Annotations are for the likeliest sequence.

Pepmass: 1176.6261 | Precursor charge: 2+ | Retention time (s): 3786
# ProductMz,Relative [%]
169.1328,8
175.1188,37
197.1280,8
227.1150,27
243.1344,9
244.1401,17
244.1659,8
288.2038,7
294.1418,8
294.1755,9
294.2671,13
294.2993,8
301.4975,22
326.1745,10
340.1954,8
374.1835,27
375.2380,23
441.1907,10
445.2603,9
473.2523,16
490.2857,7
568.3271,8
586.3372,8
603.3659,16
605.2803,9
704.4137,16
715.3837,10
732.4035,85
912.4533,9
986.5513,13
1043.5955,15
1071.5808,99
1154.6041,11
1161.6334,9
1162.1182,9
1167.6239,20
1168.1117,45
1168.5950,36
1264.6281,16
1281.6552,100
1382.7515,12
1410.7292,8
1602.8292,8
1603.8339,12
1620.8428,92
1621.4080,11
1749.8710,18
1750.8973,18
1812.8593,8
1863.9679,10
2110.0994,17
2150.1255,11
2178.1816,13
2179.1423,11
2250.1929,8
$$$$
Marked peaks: 1281.6552 is y12 | 1071.5808 is b9 | 1620.8428 is y15 | 732.4035 is b6 | 1168.1117 is p-NH3++ | 175.1188 is y1 | 374.1835 is b3-NH3 | 227.1150 is b2-NH3 | 375.2380 is y3 | 1167.6239 is p-H2O++ | 1749.8710 is y16 | 244.1401 is b2 | 704.4137 is a6 | 1264.6281 is y12-NH3 | 473.2523 is b4-NH3 | 603.3659 is b5 | 1043.5955 is a9 | 1603.8339 is y15-NH3 | 715.3837 is b13++ | 1863.9679 is b17 | 243.1344 is int(IE) | 586.3372 is b5-NH3 | 1602.8292 is y15-H2O | 1410.7292 is y13 | 288.2038 is y2 | 490.2857 is b4
Interpretation: SRFVIEPLEPGFGYTLGNSLR 99%
PTMs: none; Formula: C108H166N28O31; Theoretical neutral mass: 2351.2274 Da; Mass error: +4.4 ppm; Intensity explained: 69%; Bonds covered: 11 of 20; Source protein: DNA-directed RNA polymerase subunit alpha (rpoA, A0ABY6IA33); Position in protein: 19-39; Organism: Streptomyces peucetius; Observed mass: 2351.238 Da; Residues whose order the peaks leave open: S1-R2, F3-V4, P7-L8, P10-G13, Y14-G17

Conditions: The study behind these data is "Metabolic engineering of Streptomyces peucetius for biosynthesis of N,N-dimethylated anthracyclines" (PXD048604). Taxonomy: Streptomyces peucetius subsp. caesius. Cleaved with trypsin. Instrument: Q Exactive HF; fragmentation: HCD.